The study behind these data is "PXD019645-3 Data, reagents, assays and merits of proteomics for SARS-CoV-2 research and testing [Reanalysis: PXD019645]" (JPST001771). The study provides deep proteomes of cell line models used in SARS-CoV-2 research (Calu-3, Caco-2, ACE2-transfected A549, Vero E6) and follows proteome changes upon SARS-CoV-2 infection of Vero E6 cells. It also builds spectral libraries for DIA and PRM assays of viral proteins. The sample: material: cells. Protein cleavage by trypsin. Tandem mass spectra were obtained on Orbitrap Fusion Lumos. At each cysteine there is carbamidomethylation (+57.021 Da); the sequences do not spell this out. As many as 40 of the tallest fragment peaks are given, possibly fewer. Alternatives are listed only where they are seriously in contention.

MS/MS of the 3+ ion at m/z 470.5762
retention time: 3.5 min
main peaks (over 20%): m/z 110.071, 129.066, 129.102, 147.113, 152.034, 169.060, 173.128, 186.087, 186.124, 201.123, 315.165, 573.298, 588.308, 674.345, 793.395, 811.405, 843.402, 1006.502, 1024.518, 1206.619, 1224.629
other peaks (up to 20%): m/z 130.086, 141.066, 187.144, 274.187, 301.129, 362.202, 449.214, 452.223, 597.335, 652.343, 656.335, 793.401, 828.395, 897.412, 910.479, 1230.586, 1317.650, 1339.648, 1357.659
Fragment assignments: 110.071 is H immonium, 129.102 is y1-18, 130.086 is y1-17, 147.113 is y1, 169.060 is b2-17, 173.128 is internal SI-28, 186.087 is b2, 201.123 is internal SI, 315.165 is internal SIN, 362.202 is y3, 452.223 is internal NVHT, 573.298 is y5, 656.335 is y6-18, 674.345 is y6, 793.395 is y7-18, 811.405 is y7, 910.479 is y8, 1006.502 is y9-18, 1024.518 is y9, 1206.619 is y11-18, 1224.629 is y11
Interpretation: GQSINVHTPNSQK - 99%
PTMs: none
Theoretical neutral mass: 1408.7059 Da
Error: +0.6 ppm
Intensity explained: 72%
Bond coverage: 8 of 12
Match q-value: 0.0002
Neutral mass: 1408.707 Da